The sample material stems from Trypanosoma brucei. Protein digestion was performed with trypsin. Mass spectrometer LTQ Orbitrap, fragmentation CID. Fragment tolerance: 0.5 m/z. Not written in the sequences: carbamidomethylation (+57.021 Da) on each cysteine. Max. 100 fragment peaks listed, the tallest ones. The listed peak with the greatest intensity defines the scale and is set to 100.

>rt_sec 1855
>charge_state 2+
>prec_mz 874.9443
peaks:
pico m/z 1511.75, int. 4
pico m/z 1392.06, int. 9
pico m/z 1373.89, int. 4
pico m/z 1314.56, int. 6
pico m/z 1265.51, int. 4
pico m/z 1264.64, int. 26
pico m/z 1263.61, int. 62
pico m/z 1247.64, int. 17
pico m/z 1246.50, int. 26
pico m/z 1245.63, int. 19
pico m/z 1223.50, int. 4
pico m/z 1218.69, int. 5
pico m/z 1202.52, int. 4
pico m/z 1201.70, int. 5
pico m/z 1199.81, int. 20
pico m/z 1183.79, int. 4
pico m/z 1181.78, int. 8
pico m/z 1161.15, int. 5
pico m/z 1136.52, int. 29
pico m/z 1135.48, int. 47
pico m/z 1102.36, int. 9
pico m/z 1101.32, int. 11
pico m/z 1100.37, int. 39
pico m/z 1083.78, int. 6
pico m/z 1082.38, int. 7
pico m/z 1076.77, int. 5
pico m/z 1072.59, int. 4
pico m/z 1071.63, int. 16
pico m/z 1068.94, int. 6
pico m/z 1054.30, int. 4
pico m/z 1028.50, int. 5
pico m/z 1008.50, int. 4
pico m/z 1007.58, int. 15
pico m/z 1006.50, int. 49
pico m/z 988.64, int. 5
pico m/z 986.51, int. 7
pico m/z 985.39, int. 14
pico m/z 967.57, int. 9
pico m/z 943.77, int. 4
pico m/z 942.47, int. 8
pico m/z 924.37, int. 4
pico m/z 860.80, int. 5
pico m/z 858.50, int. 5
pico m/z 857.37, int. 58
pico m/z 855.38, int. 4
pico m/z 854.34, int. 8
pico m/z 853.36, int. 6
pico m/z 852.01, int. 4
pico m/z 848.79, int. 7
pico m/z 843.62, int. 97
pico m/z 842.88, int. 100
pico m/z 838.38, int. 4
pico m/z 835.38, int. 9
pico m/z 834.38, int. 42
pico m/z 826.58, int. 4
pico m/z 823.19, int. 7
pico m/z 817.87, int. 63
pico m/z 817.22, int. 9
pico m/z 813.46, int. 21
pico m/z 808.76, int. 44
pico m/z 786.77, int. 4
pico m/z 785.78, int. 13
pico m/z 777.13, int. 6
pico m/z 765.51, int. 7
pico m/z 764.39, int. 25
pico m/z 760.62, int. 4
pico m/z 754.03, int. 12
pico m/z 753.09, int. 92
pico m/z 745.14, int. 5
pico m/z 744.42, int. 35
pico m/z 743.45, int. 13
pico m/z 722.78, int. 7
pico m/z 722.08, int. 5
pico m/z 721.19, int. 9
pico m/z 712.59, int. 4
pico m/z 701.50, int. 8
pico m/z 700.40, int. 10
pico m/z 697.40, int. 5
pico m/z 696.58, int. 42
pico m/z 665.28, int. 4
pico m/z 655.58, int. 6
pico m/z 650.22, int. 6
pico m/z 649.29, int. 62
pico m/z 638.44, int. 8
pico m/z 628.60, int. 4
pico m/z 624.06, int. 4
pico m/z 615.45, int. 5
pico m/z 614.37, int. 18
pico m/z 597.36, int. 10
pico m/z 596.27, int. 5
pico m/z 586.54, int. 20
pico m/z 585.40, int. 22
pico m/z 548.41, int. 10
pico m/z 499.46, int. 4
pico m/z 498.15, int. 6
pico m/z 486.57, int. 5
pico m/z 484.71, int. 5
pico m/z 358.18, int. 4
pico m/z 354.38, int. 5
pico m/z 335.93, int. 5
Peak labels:
753.09 y12++
817.87 y13++
649.29 y5
1263.61 y10
1006.50 y8
1135.48 y9
696.58 y11++
1100.37 b9
1136.52 y9 isotope
1246.50 y10-NH3
1264.64 y10 isotope
764.39 y6
1245.63 y10-H2O
614.37 b5
1247.64 y10-NH3 isotope
1007.58 y8 isotope
985.39 b8
743.45 b6
1101.32 b9 isotope
548.41 y4
597.36 b5-NH3
967.57 b8-H2O
854.34 b7-H2O
765.51 y6 isotope
1082.38 b9-H2O
986.51 b8 isotope
1314.56 b11
650.22 y5 isotope
615.45 b5 isotope
988.64 y8-H2O
1201.70 b10
596.27 b5-H2O
1202.52 b10 isotope
358.18 b3
Peptide: DELKQEELDTLM(+15.99)LR
Est. probability: 99%
Modified residues: oxidation on M12
Elemental formula: C73H125N19O28S
Precursor mass error: +4.5 ppm
Matched intensity: 49%
Backbone bonds with an ion: 10 of 13
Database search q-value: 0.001
Protein: phosphopyruvate hydratase (Tb10.70.4740, Q38BV6)
Location: 81-94
Protein's organism: Trypanosoma brucei
Measured neutral mass: 1747.874 Da